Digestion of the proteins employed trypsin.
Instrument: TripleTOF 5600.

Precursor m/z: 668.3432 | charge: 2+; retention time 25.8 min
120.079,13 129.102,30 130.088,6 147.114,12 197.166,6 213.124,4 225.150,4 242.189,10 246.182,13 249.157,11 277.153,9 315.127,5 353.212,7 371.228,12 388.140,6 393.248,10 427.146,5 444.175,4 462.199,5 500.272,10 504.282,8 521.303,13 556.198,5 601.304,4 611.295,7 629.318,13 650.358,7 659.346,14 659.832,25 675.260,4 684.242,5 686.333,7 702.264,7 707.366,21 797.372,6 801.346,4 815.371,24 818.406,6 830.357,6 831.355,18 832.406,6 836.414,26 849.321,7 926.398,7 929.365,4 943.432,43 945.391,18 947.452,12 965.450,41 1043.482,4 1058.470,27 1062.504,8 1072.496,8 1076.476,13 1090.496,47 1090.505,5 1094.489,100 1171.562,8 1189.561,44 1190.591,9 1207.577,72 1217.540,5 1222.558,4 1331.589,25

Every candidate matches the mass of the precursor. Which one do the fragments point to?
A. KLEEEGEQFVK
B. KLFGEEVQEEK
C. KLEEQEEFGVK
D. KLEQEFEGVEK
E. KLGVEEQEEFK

Candidate A. In terms of matched b and y ions, the counts are 19 for A, 5 for B, 11 for C, 7 for D and 5 for E.

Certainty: confident
Interpreted peaks: immonium F 120.08, y1-H2O 129.10, y1-NH3 130.09, y1 147.11, b2 242.19, y2 246.18, internal GEQ 315.13, b3-H2O 353.21, b3 371.23, y3 393.25, internal GEQF 462.20, b4 500.27, y4-NH3 504.28, y4 521.30, b5-H2O 611.30, b5 629.32, y5 650.36, precursor-H2O++ 659.35, precursor-NH3++ 659.83, b6 686.33, y6 707.37, b7-H2O 797.37, b7 815.37, y7-H2O 818.41, y7 836.41, b8-NH3 926.40, b8 943.43, y8-H2O 947.45, y8 965.45, a9 1062.50, b9-H2O 1072.50, y9-H2O 1076.48, b9 1090.51, y9 1094.49, b10-H2O 1171.56, b10 1189.56, y10 1207.58